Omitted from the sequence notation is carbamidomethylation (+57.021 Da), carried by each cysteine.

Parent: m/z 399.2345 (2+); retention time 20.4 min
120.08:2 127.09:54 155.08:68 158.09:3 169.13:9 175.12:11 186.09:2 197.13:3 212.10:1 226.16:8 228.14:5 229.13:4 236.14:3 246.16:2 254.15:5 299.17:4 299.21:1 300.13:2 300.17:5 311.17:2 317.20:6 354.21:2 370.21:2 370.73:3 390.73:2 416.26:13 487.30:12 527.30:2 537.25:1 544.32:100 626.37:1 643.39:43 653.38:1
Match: GPVGAVAAR (prob. 99%)
PTMs: none
Elemental formula: C34H60N12O10
Precursor error: -1.4 ppm
Bonds covered: 8 of 8
From protein: Metastasis-associated protein MTA3 (LOC113504993, A0A7E5WRR6)
Protein positions: 607-615
Species: Trichoplusia ni
Neutral mass: 796.454 Da
Marked peaks:
- 175.12: y1
- 246.16: y2
- 317.20: y3
- 416.26: y4
- 487.30: y5
- 544.32: y6
- 643.39: y7
- 370.73: y8++
- 155.08: b2
- 254.15: b3
- 311.17: b4
- 158.09: y1-NH3
- 229.13: y2-NH3
- 300.17: y3-NH3
- 527.30: y6-NH3
- 626.37: y7-NH3
- 236.14: b3-H2O
- 127.09: a2
- 226.16: a3
- 390.73: precursor-NH3++
- 169.13: internal PV-CO
- 197.13: internal PV
- 228.14: internal VGA
- 299.17: internal GAVA

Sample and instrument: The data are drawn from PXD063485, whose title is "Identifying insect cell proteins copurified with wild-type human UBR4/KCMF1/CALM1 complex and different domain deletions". Sample: Trichoplusia ni. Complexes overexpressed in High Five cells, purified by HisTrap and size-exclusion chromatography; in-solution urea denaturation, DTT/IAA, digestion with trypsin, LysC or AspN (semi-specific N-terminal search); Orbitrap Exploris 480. Experimental condition: strain: High Five cells; material: purified recombinant human UBR4/KCMF1/CALM1 complex with copurified insect proteins; extract: HisTrap affinity and size-exclusion purification. Enzyme: trypsin. Instrument used: Orbitrap Exploris 480. Fragmentation used: HCD.